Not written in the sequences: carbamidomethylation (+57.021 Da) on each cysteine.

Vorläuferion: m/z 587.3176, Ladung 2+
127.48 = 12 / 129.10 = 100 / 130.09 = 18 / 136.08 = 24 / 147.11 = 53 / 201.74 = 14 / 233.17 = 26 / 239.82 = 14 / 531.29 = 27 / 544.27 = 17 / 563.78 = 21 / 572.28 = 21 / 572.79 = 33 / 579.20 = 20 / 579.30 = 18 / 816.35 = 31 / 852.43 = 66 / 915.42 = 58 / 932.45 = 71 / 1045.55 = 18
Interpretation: KISDAQPTWK
Assignment confidence: highly likely, 90%
Formula: C53H84N14O16
Theoretical neutral mass: 1172.6190 Da
Explained intensity: 52%
Cleavages seen: 4 of 9
Stretches of unproven order: S3-Q6, P7-W9
Marked peaks:
129.10	y1-H2O
130.09	y1-NH3
147.11	y1
531.29	y4
915.42	y8-NH3
932.45	y8
1045.55	y9

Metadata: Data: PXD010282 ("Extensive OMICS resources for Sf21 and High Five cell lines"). Species in the dataset: Spodoptera frugiperda and Trichoplusia ni. Sample conditions: strain: High Five; material: cells; extract: tryptic peptides, high pH reversed-phase prefractionated; method: MaxQuant Andromeda peak list, HCD FTMS. The peptides result from digestion with trypsin. The software merged each recognised isotope cluster into one peak at charge 1.